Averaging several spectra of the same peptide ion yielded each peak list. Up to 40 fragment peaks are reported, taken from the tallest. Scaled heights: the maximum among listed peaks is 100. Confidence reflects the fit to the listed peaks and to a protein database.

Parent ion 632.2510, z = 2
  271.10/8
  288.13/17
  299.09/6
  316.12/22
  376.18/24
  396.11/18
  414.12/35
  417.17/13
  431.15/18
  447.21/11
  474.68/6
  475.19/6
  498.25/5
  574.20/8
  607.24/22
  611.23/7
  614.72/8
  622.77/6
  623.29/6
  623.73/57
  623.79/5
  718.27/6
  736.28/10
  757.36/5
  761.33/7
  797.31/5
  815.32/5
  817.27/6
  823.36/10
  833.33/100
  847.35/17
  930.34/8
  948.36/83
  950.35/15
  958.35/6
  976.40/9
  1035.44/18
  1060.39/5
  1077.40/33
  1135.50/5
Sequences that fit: {"WEDPEC(cam)AN(deam)GGK": "near certain, 99%"}
PTMs: carbamidomethylation on C6 and deamidation on N8
Elemental formula: C52H74N14O21S
Calculated monoisotopic mass: 1262.4874 Da
From protein: Eukaryotic translation initiation factor isoform 4E-2 (O81482)
Fragment assignments: 376.18: y4; 447.21: y5; 607.24: y6; 736.28: y7; 833.33: y8; 417.17: y8 2+; 948.36: y9; 474.68: y9 2+; 1077.40: y10; 316.12: b2; 431.15: b3; 817.27: b6; 718.27: y7-H2O; 815.32: y8-H2O; 930.34: y9-H2O; 288.13: a2; 623.73: precursor-NH3 2+; 475.19: y9 2+ 13C

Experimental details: Taxon: Zea mays. Fragmentation type: CID.